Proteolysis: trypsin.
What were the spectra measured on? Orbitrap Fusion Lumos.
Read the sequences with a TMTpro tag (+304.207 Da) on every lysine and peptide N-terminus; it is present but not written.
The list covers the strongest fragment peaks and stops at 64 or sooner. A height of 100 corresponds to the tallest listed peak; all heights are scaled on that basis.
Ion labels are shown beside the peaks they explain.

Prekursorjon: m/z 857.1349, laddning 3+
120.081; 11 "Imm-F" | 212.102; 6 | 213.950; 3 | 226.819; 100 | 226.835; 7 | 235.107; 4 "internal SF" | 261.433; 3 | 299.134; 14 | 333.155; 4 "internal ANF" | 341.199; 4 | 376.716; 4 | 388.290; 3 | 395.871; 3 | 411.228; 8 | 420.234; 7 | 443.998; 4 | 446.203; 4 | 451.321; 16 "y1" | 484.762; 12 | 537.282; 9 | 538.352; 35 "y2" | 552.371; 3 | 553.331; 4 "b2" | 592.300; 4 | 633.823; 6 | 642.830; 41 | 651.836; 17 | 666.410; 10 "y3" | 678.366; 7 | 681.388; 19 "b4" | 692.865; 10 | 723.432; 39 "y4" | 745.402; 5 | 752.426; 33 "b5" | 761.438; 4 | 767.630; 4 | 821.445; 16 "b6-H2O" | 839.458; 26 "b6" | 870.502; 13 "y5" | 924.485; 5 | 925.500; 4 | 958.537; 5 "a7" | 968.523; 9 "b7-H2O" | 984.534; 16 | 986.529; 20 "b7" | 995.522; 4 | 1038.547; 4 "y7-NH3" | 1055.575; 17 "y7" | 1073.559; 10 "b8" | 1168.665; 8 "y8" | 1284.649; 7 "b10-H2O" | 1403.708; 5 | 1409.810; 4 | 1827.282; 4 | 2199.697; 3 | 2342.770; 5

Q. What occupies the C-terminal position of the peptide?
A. Lysine, K.

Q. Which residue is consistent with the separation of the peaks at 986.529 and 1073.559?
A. The interval measures 87.030 and matches serine (S), residue mass 87.032.

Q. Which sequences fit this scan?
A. TFGAASFSQTVLANFGQSK
Estimated confidence: near certain

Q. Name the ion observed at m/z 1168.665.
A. At m/z 1168.665 the ion is y8, which denotes the last 8 residues (LANFGQSK), charge 1+.